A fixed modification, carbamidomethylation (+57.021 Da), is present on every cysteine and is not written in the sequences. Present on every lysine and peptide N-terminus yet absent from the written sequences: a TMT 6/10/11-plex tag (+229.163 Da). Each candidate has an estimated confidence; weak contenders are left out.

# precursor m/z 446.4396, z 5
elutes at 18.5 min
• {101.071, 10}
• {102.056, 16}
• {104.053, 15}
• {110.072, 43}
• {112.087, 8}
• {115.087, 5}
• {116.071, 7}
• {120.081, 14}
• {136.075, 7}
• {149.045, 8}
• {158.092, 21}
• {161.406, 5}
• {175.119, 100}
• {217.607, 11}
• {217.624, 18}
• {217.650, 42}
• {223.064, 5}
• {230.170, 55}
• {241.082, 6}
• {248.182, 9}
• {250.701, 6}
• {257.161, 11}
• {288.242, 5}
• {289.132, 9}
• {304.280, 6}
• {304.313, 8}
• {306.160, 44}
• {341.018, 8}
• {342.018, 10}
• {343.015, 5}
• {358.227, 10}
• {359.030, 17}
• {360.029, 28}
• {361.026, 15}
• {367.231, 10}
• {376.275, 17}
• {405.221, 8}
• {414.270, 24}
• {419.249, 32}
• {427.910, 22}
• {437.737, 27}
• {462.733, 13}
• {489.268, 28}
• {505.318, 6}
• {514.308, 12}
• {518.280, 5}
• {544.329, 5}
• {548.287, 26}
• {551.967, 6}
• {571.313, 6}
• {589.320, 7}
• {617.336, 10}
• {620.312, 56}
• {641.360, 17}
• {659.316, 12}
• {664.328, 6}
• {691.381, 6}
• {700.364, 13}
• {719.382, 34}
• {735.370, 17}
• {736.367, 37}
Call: HFGEHSKPSSQEIMR
Confidence: 0.99
Modifications: only the fixed ones | Chemical formula: C91[13C]8H156N26[15N]2O28S | Intensity explained: 50% | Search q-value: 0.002 | Measured neutral mass: 2227.162 Da
Peak identities:
101.07 imm(Q)
102.06 imm(E)
104.05 imm(M)
110.07 imm(H)
112.09 imm(R-NH3)
120.08 imm(F)
158.09 y1-NH3
175.12 y1
230.17 whole tag
289.13 y2-NH3
306.16 y2
367.23 b1
419.25 y3
427.91 b7+++
462.73 b6++
489.27 b9+++
518.28 b10+++
548.29 y4
571.31 b3
641.36 b7++
659.32 y5-NH3
700.36 b4

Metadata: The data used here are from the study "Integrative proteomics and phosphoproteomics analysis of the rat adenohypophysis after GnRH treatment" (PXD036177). organism=Rattus norvegicus. Experimental condition: material: adenohypophysis; multiplexed conditions: negative control and GnRH (gonadorelin) treated. The enzyme used for digestion was trypsin. Spectra from Q Exactive HF, fragmentation method HCD.